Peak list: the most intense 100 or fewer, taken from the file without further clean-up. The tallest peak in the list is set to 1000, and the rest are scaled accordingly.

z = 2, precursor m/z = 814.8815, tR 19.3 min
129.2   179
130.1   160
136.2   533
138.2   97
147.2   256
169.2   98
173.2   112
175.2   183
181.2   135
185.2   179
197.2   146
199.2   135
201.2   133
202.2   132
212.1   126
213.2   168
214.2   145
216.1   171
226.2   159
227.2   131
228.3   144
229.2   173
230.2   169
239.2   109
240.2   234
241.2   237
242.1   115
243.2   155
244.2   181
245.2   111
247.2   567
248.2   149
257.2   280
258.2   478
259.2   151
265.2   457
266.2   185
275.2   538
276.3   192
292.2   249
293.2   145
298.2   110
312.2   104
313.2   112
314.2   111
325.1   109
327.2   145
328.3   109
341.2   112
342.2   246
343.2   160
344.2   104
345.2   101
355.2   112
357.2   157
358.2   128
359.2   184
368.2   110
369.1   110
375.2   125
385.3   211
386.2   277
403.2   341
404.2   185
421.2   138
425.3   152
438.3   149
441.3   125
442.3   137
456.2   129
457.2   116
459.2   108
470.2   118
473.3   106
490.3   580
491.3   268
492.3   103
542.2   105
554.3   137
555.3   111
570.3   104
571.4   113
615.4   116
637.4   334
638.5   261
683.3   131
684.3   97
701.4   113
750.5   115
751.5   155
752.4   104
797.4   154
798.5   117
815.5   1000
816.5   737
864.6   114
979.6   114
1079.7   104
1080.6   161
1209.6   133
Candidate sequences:
  EYQETNNLFSQQK (0.99)
Modifications: none; Elemental formula: C70H105N19O26; Calculated monoisotopic mass: 1627.7478 Da; Backbone bonds with an ion: 9 of 12; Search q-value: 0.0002; From protein: Elongation factor G, mitochondrial (411351, A0A7M7H4H6); Residues: 731-743; Organism: Apis mellifera; Precursor neutral mass: 1627.748 Da; Order taken from the database: E1-Y2, T5-N6, S10-Q11
Marked peaks: 136.2 Y immonium; 147.2 y1; 257.2 y2-H2O; 265.2 a2; 275.2 y2; 293.2 b2; 385.3 y3-H2O; 403.2 y3 or b3-H2O; 421.2 b3; 473.3 y4-NH3; 490.3 y4; 637.4 y5; 750.5 y6; 864.6 y7; 1079.7 y9

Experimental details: Sample species: Apis mellifera. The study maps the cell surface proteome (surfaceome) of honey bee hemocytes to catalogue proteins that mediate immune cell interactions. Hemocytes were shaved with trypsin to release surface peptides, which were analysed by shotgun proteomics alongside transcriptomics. Sample details: material: hemocytes; extract: cell-surface tryptic shaving peptides. Protease used: trypsin. Fragment spectra were generated by HCD and measured on Orbitrap Exploris 240. Fragment masses are of low resolution, good to about 0.5 m/z.